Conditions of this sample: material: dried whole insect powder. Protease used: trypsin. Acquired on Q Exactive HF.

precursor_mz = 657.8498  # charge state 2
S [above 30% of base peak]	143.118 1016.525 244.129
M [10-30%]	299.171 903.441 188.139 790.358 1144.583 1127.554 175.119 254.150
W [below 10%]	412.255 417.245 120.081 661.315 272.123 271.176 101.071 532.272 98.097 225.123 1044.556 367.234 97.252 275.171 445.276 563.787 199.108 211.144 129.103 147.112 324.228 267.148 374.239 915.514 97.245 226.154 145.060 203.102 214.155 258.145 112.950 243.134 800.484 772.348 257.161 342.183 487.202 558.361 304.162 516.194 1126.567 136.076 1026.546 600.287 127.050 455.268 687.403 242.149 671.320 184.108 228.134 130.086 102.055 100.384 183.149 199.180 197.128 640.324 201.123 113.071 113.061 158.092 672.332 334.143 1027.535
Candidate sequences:
#1 (+57.02)-IQLLEEDLER	85%
#2 another sequence or form	15%
Mods: carbamidomethylation on the N-terminus; Explained intensity: 64%; Cleavages seen: 9 of 9; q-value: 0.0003; Observed mass: 1313.685 Da; Order not fixed by the main ion series: none
Fragment annotation: 101.07 (imm Q), 102.06 (imm E), 143.12 (a1), 158.09 (y1-NH3), 175.12 (y1), 214.16 (int QL-CO), 225.12 (int LE-H2O), 242.15 (int QL), 243.13 (int LE), 271.18 (a2), 299.17 (b2), 304.16 (y2), 412.26 (b3), 417.25 (y3), 487.20 (int LEED), 532.27 (y4), 563.79 (y9-H2O++), 661.32 (y5), 772.35 (y6-H2O), 790.36 (y6), 903.44 (y7), 1016.53 (y8), 1126.57 (y9-H2O), 1127.55 (y9-NH3), 1144.58 (y9)